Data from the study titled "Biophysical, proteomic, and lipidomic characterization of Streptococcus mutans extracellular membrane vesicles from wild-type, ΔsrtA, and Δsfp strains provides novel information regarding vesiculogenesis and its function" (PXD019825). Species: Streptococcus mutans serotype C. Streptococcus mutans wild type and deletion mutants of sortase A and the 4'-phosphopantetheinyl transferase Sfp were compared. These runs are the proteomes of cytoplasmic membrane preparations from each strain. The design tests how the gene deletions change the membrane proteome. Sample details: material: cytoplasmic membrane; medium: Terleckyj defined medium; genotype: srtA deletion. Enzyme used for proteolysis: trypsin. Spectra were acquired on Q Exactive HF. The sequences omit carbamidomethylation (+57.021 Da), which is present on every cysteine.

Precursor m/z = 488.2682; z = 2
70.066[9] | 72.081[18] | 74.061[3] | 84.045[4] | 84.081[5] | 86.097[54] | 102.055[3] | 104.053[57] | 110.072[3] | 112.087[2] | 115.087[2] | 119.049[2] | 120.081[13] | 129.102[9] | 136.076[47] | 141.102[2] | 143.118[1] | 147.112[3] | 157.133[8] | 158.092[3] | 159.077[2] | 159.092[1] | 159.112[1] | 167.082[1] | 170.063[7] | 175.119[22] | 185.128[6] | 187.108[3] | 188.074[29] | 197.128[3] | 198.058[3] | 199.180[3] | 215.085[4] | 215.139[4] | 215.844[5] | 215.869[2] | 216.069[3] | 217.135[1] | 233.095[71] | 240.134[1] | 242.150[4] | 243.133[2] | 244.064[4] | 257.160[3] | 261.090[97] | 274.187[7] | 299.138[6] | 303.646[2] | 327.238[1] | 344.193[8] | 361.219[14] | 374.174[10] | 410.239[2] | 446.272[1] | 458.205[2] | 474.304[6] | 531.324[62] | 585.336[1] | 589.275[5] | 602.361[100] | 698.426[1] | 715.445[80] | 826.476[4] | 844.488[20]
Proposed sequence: MEIAGISVR [firm]
Molecular formula: C41H74N12O13S | Calculated monoisotopic mass: 974.5219 Da | Cleavages seen: 8 of 8 | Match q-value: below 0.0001 | Precursor neutral mass: 974.522 Da
Peaks accounted for:
70.066[9] (none) | 72.081[18] (Imm-V) | 74.061[3] (none) | 84.045[4] (Imm-E-H2O) | 84.081[5] (none) | 86.097[54] (Imm-L/I) | 102.055[3] (Imm-E) | 104.053[57] (Imm-M) | 110.072[3] (none) | 112.087[2] (Imm-R-NH3) | 115.087[2] (none) | 119.049[2] (none) | 120.081[13] (none) | 129.102[9] (none) | 136.076[47] (none) | 141.102[2] (none) | 143.118[1] (none) | 147.112[3] (none) | 157.133[8] (IA-CO internal) | 158.092[3] (y1-NH3) | 159.077[2] (none) | 159.092[1] (none) | 159.112[1] (SV-CO internal) | 167.082[1] (none) | 170.063[7] (none) | 175.119[22] (y1) | 185.128[6] (IA internal) | 187.108[3] (SV internal) | 188.074[29] (none) | 197.128[3] (none) | 198.058[3] (none) | 199.180[3] (none) | 215.085[4] (none) | 215.139[4] (EI-CO internal) | 215.844[5] (none) | 215.869[2] (none) | 216.069[3] (none) | 217.135[1] (none) | 233.095[71] (a2) | 240.134[1] (none) | 242.150[4] (IAG internal) | 243.133[2] (EI internal) | 244.064[4] (none) | 257.160[3] (y2-NH3) | 261.090[97] (b2) | 274.187[7] (y2) | 299.138[6] (none) | 303.646[2] (none) | 327.238[1] (none) | 344.193[8] (y3-NH3) | 361.219[14] (y3) | 374.174[10] (b3) | 410.239[2] (none) | 446.272[1] (none) | 458.205[2] (none) | 474.304[6] (y4) | 531.324[62] (y5) | 585.336[1] (y6-NH3) | 589.275[5] (none) | 602.361[100] (y6) | 698.426[1] (y7-NH3) | 715.445[80] (y7) | 826.476[4] (y8-H2O) | 844.488[20] (y8)